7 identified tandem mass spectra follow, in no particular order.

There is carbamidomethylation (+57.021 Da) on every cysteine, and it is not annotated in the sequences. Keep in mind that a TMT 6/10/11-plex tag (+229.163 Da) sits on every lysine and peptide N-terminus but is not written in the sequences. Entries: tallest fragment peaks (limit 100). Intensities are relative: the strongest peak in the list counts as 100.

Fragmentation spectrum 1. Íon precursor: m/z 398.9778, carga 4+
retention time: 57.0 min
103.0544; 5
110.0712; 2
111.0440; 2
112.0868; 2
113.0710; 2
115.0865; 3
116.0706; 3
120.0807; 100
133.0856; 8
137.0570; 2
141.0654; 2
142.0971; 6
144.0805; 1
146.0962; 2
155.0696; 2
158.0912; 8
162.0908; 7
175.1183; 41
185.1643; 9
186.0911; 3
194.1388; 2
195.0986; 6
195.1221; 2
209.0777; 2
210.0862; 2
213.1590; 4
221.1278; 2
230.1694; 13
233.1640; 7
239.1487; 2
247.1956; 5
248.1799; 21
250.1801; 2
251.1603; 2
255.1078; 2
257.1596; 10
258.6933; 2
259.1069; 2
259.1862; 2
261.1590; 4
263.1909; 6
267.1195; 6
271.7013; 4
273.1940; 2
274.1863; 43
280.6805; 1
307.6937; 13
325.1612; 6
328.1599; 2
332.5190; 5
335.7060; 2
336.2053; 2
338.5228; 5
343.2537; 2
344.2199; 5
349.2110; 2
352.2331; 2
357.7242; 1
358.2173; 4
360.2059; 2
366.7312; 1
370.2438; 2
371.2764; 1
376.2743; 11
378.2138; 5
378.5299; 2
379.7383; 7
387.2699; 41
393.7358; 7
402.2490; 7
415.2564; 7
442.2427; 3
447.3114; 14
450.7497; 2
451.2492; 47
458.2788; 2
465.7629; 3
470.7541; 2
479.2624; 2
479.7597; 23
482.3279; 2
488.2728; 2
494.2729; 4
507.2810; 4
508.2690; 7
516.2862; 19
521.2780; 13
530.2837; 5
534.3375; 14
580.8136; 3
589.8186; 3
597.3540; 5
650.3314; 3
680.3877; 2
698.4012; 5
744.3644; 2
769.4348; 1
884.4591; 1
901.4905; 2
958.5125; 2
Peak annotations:
y1 175.1183
y2 274.1863
y3 387.2699
y3^2+ 194.1388
y4 534.3375
b1 343.2537
b2^2+ 250.1801
b3^2+ 307.6937
b4^2+ 358.2173
b5^2+ 393.7358
b6 901.4905
b6^2+ 451.2492
b7 958.5125
b7^2+ 479.7597
b8^2+ 530.2837
y1-NH3 158.0912
y2-NH3 257.1596
y3-NH3 370.2438
b2-NH3 482.3279
b3-NH3 597.3540
b4-NH3 698.4012
b4-H2O^2+ 349.2110
b5-NH3 769.4348
b6-NH3 884.4591
b6-H2O^2+ 442.2427
b7-H2O^2+ 470.7541
b8-H2O^2+ 521.2780
internal LV-CO 185.1643
internal LV 213.1590
internal FL-CO 233.1640
internal FL 261.1590
immonium R-NH3 112.0868
immonium F 120.0807
cleaved tag 230.1694
Sequences that fit:
  LRDTADGTFLVR (confidence 99%)
Error: -4.0 ppm
Order not shown by the fragments: none

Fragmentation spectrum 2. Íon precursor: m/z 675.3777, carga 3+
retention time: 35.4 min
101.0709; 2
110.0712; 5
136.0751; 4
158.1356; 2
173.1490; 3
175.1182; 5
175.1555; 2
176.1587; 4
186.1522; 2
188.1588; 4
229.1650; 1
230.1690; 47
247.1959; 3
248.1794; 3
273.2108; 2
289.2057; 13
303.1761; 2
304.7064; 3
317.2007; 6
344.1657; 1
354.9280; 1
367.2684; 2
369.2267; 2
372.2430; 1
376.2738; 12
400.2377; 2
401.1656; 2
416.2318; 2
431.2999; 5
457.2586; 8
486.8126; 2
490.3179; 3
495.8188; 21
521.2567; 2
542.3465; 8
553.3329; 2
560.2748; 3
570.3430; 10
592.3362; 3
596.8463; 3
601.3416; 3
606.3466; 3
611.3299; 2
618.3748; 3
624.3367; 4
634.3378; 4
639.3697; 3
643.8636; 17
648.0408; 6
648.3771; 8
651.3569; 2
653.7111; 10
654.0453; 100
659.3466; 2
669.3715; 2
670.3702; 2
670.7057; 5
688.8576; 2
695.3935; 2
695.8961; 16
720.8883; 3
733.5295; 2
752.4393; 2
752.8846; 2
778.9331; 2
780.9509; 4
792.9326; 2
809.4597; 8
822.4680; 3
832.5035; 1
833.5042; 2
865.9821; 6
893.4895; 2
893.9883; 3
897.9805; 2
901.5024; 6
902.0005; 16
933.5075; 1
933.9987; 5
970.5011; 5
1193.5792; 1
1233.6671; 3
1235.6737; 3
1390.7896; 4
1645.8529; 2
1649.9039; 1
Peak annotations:
y1 376.2738
y2 733.5295
y2^2+ 367.2684
y3^2+ 431.2999
y4^2+ 495.8188
y5^2+ 553.3329
y6^2+ 596.8463
y8 1390.7896
y8^2+ 695.8961
y9^2+ 752.4393
y10^2+ 780.9509
b1 317.2007
b3 521.2567
b4 634.3378
y4-H2O^2+ 486.8126
b2-CH4SO 400.2377
b3-CH4SO 457.2586
b4-CH4SO 570.3430
b8-CH4SO 970.5011
a1 289.2057
a4 606.3466
prec-CH4SO^3+ 654.0453
prec-H2O^3+ 669.3715
internal PTSD 401.1656
immonium Q 101.0709
cleaved tag 230.1690
Sequences that fit:
  SM(+15.99)GLPTSDEQKK (confidence 99%)
Error: -5.7 ppm
Order not shown by the fragments: P5-T6

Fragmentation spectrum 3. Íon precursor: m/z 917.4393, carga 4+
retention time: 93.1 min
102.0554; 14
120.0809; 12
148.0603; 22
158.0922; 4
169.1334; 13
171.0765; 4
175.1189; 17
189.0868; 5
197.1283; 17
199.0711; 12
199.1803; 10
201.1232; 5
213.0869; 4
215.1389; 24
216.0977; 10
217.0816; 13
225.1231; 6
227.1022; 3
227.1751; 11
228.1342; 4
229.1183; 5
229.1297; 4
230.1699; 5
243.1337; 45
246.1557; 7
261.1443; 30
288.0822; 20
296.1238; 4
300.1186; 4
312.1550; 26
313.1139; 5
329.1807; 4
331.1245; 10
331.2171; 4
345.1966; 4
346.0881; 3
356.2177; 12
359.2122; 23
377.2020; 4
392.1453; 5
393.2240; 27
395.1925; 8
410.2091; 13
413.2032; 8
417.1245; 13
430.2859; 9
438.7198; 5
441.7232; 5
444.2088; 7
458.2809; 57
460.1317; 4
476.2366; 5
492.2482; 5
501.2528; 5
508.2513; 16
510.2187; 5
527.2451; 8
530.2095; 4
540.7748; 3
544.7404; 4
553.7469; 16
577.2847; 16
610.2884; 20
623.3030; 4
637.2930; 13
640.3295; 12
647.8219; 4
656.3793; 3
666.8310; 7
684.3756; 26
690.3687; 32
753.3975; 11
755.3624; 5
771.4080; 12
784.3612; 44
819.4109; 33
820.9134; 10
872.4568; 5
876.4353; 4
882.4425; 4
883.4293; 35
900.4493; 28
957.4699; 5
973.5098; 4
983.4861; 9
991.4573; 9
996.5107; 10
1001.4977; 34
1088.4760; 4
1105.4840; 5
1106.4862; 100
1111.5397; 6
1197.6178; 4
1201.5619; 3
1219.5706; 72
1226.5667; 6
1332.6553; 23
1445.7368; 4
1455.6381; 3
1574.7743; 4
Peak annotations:
y1 175.1189
y2 246.1557
y3 393.2240
y4 508.2513
y5 637.2930
y6 784.3612
y7 883.4293
y8 996.5107
y9 1111.5397
y10 1226.5667
y12 1455.6381
b1 359.2122
b2 458.2809
b4 684.3756
b5 771.4080
b6 900.4493
b7 1001.4977
b9 1197.6178
y1-NH3 158.0922
y2-NH3 229.1297
b5-H2O 753.3975
b6-H2O 882.4425
b7-H2O 983.4861
a1 331.2171
a2 430.2859
a4 656.3793
a6 872.4568
internal PVD 312.1550
internal DTN-H2O 313.1139
internal TNL 329.1807
internal DTN 331.1245
internal DDD 346.0881
internal LIE 356.2177
internal FED 392.1453
internal VPES 413.2032
internal DTNL 444.2088
internal NDDD 460.1317
internal PVDTN 527.2451
internal PVDTNL 640.3295
immonium E 102.0554
immonium F 120.0809
cleaved tag 230.1699
Sequences that fit:
  EVPESETPVDTNLIELDTNDDDIVFEDFAR (confidence 99%)
Error: -0.8 ppm
Order not shown by the fragments: P3-E4, P8-V9, D10-T18, N19-D20

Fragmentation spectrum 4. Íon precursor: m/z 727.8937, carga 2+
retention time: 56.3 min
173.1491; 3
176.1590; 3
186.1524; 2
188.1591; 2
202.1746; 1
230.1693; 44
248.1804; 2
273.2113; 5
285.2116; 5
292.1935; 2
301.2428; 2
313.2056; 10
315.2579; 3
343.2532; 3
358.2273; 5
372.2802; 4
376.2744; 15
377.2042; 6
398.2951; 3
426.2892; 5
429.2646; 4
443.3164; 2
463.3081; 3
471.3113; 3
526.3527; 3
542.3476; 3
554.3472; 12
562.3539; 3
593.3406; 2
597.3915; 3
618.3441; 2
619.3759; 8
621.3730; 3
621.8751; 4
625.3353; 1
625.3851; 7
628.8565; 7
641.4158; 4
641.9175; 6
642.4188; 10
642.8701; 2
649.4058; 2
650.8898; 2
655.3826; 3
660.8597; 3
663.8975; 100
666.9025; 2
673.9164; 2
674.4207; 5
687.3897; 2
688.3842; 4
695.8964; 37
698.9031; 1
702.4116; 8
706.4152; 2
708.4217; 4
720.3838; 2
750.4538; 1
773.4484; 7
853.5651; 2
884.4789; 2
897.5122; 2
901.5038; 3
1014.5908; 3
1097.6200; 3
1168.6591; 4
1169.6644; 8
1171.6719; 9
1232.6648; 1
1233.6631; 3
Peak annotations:
y1 376.2744
y2 562.3539
y3 619.3759
b1 377.2042
b3 618.3441
y4-CH4SO 702.4116
y5-CH4SO 773.4484
y6-CH4SO 901.5038
y7-CH4SO 1014.5908
b2-CH4SO 426.2892
b3-CH4SO 554.3472
b4-CH4SO 625.3851
prec-CH4SO^2+ 695.8964
cleaved tag 230.1693
Sequences that fit:
  M(+15.99)LQAM(+15.99)GWK (confidence 90%)
Error: -6.8 ppm
Order not shown by the fragments: L2-Q3, A4-M5

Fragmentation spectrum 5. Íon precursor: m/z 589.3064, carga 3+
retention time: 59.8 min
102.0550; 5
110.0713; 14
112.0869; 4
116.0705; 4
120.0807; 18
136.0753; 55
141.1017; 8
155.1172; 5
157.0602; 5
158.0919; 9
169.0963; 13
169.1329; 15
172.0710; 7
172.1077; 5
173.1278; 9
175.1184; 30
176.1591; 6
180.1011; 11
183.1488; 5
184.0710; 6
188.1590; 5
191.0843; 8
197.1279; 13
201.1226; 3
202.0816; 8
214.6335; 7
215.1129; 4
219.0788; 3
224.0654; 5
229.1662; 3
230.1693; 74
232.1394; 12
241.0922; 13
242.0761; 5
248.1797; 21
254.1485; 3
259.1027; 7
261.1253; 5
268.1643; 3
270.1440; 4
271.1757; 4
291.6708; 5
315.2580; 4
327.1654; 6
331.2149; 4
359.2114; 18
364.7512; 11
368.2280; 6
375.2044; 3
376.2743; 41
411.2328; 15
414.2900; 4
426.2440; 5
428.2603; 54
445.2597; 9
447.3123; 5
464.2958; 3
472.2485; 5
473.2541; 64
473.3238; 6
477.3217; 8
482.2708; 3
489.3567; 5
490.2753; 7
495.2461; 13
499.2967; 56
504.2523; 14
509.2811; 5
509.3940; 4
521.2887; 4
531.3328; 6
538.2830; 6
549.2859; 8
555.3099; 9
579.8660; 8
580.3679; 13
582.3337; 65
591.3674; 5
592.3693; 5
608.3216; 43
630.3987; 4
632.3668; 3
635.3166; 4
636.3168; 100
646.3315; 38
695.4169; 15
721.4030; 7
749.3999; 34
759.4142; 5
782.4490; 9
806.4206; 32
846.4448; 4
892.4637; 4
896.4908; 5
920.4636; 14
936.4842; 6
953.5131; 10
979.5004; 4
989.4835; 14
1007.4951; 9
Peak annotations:
y1 175.1184
y2 232.1394
y4 428.2603
y4^2+ 214.6335
y5 499.2967
y6 646.3315
y7 759.4142
y8 846.4448
b1 359.2114
b2 473.2541
b3 636.3168
b4 749.3999
b5 806.4206
b6 920.4636
b7 1007.4951
y1-NH3 158.0919
y2-NH3 215.1129
y4-NH3 411.2328
y5-NH3 482.2708
y6-CH4SO 582.3337
y7-CH4SO 695.4169
y8-CH4SO 782.4490
y9-CH4SO 896.4908
y10-CH4SO 953.5131
b7-H2O 989.4835
a2 445.2597
a3 608.3216
a4 721.4030
a6 892.4637
a7 979.5004
internal AP-CO 141.1017
internal AP 169.0963
internal PV-CO 169.1329
internal GN 172.0710
internal SL-CO 173.1278
internal NS-H2O 184.0710
internal M(+15.99)A-CO 191.0843
internal PV 197.1279
internal SL 201.1226
internal NS 202.0816
internal M(+15.99)A 219.0788
internal GNS-H2O 241.0922
internal PVG 254.1485
internal GNS 259.1027
internal LM(+15.99) 261.1253
internal APV 268.1643
immonium E 102.0550
immonium R-NH3 112.0869
immonium Y 136.0753
cleaved tag 230.1693
Sequences that fit:
  ENYLGNSLM(+15.99)APVGR (confidence 99%)
Error: -3.3 ppm
Order not shown by the fragments: P11-V12

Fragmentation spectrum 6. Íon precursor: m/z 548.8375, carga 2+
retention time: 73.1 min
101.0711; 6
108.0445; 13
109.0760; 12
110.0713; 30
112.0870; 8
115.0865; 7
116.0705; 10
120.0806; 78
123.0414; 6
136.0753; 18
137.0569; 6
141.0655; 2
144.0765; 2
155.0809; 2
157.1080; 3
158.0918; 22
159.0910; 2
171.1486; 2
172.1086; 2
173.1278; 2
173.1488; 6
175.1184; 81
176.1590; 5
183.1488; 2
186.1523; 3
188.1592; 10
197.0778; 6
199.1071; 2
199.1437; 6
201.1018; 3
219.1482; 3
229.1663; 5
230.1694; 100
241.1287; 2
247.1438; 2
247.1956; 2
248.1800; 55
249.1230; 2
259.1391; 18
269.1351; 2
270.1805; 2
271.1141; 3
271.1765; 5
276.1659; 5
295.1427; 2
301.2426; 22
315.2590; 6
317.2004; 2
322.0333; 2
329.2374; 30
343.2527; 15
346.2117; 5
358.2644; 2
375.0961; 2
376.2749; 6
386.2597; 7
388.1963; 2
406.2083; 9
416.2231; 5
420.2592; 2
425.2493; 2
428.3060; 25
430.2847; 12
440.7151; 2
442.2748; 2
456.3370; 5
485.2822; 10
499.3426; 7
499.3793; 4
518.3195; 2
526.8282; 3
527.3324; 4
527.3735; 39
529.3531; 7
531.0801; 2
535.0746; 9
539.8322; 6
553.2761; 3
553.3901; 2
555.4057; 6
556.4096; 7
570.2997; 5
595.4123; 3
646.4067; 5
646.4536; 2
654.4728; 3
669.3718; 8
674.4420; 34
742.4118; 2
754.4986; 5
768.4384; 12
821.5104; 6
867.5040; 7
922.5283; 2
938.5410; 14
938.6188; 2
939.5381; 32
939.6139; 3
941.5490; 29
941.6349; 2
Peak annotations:
y1 175.1184
y2 276.1659
y4 570.2997
y5 669.3718
y6 768.4384
b1 329.2374
b2 428.3060
b3 527.3735
b4 674.4420
b5 821.5104
y1-H2O 157.1080
y1-NH3 158.0918
y2-NH3 259.1391
y3-NH3 406.2083
y4-NH3 553.2761
a1 301.2426
a3 499.3793
prec-H2O^2+ 539.8322
internal VV-CO 171.1486
internal VV 199.1437
internal VF-CO 219.1482
internal VF 247.1438
internal FT 249.1230
internal FF 295.1427
internal VVF 346.2117
immonium R-NH3 112.0870
immonium F 120.0806
cleaved tag 230.1694
Sequences that fit:
  VVVFFTR (confidence 99%)
Error: -3.6 ppm
Order not shown by the fragments: none

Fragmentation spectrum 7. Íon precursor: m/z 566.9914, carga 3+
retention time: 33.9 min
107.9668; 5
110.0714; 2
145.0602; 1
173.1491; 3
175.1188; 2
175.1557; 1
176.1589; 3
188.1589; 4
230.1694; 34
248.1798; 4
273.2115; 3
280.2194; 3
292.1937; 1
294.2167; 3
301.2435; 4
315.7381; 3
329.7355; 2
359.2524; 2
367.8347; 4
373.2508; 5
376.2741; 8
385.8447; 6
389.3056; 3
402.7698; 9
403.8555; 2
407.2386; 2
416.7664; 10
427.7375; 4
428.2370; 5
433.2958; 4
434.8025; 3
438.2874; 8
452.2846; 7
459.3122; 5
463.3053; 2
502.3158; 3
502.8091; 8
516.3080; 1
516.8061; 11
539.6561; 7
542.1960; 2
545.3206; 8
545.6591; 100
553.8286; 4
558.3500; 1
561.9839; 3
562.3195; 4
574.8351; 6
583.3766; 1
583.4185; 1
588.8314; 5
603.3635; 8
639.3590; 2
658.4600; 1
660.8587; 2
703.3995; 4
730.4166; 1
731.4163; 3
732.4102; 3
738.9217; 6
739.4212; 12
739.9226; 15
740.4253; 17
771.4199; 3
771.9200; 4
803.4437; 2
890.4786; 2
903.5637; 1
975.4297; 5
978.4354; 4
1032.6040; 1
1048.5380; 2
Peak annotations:
y1 376.2741
b1^2+ 294.2167
b2 658.4600
b2^2+ 329.7355
b3^2+ 373.2508
b4^2+ 416.7664
b5 903.5637
b5^2+ 452.2846
b6 1032.6040
b6^2+ 516.8061
b7^2+ 545.3206
b8^2+ 588.8314
y2-CH4SO 459.3122
y4-CH4SO 603.3635
y5-CH4SO 732.4102
y6-CH4SO 803.4437
y7-CH4SO 890.4786
y9-CH4SO 1048.5380
prec-CH4SO^3+ 545.6591
cleaved tag 230.1694
Sequences that fit:
  KASSAEGSM(+15.99)K (confidence 90%)
Error: -3.9 ppm
Order not shown by the fragments: none

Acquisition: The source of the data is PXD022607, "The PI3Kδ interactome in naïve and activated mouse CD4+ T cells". The analysed material came from Mus musculus. Conditions of this sample: material: CD4+ T cell blasts; extract: streptavidin affinity purification; mixed: p110δ-AviTag vs control pull-down, unstimulated vs TCR-stimulated. Proteolysis: trypsin. Run on Q Exactive Plus, fragmented with HCD.